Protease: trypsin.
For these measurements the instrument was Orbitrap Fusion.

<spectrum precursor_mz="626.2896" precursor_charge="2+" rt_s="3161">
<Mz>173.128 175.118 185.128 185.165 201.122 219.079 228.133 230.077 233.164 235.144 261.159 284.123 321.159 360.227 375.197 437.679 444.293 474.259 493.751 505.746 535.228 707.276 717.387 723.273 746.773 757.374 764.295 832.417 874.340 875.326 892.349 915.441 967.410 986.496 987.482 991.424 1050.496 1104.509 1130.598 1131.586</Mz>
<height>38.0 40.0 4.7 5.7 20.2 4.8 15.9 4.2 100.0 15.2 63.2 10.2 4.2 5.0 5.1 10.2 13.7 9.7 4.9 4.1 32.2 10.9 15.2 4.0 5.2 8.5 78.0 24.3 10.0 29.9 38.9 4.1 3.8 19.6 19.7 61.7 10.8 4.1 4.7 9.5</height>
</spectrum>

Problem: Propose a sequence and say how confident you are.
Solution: FIVQGGDC(+57.02)AER
P(correct): 0.90

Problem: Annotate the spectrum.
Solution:
y1	175.118
y3	375.197
y4	535.228
y6	707.276
y7	764.295
y8	892.349
y9	991.424
y10	1104.509
b2	261.159
b3	360.227
y8-H2O	874.340
y8-NH3	875.326
y8-H2O(2+)	437.679
a2	233.164
VQ internal	228.133
GGD internal	230.077

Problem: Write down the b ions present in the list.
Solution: b2 and b3.